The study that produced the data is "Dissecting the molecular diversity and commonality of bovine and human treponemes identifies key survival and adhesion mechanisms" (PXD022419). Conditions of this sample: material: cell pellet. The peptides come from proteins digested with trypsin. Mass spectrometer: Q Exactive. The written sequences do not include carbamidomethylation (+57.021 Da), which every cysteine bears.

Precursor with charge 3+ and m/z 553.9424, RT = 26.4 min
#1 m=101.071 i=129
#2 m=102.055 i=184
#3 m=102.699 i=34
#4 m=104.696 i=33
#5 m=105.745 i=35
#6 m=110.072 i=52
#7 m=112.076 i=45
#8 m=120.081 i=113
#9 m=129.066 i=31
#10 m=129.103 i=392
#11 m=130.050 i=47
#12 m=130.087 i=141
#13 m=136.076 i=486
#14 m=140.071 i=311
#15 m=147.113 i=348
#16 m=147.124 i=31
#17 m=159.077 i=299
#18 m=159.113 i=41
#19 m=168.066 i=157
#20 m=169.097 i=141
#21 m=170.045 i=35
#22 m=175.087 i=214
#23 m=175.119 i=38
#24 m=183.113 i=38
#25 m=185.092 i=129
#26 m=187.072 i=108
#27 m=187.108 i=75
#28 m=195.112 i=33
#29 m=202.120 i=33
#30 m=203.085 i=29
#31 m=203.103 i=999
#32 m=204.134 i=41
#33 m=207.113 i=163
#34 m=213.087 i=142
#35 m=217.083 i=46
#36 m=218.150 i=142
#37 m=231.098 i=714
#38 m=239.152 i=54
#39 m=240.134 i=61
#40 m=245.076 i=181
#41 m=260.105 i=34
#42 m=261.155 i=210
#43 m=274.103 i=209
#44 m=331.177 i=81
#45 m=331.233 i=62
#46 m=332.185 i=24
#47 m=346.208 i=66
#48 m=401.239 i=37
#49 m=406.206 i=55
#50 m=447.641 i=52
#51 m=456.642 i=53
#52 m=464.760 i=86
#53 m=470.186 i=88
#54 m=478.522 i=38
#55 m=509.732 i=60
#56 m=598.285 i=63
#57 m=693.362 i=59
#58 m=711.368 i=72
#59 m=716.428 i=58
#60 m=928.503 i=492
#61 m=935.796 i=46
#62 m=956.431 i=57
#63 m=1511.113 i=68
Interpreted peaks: y1+ at 147.113 | y2+ at 218.150 | y3+ at 331.233 | y6+ at 716.428 | y8+ at 928.503 | y8++ at 464.760 | b2+ at 231.098 | y1-H2O+ at 129.103 | y1-NH3+ at 130.087 | b2-H2O+ at 213.087 | a2+ at 203.103 | int. SAD at 274.103 | int. PDEQ at 470.186 | int. PDEQK at 598.285 | int. PDEQKL at 711.368 | imm Q at 101.071 | imm E at 102.055
Proposed sequence: TEVSADEPDEQKLAK (prob. 90%)
Modifications: none; Molecular formula: C69H114N18O29; Error: +3.3 ppm; Intensity explained: 51%; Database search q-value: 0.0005; Order taken from the database: T1-E2, V3-E7, P8-D9, E10-K12